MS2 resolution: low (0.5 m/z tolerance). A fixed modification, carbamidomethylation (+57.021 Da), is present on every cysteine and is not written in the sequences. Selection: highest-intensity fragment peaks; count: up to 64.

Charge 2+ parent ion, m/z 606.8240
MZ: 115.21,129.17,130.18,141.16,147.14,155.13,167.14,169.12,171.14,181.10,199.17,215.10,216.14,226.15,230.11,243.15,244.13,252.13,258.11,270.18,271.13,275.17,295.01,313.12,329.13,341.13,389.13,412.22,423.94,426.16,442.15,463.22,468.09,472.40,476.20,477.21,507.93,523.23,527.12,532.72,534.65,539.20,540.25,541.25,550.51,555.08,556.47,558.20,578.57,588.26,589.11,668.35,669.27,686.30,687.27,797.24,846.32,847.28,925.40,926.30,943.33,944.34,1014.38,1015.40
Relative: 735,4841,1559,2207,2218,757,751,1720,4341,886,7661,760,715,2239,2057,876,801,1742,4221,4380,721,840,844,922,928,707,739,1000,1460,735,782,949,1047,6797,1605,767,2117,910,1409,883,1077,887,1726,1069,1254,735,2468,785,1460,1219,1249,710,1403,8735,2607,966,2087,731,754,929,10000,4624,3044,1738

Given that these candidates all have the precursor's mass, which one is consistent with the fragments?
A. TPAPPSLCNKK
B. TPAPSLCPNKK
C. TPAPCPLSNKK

Result: C, TPAPCPLSNKK.

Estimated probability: 99%
Fragment ions:
147.14: y1
275.17: y2
389.13: y3
476.20: y4
589.11: y5
295.01: y5++
686.30: y6
846.32: y7
423.94: y7++
943.33: y8
472.40: y8++
1014.38: y9
507.93: y9++
556.47: y10++
199.17: b2
270.18: b3
527.12: b5
258.11: y2-NH3
668.35: y6-H2O
669.27: y6-NH3
925.40: y8-H2O
926.30: y8-NH3
181.10: b2-H2O
252.13: b3-H2O
171.14: a2
129.17: y1-H2O or y2-H2O++
687.27: y6 13C
847.28: y7 13C
944.34: y8 13C
1015.40: y9 13C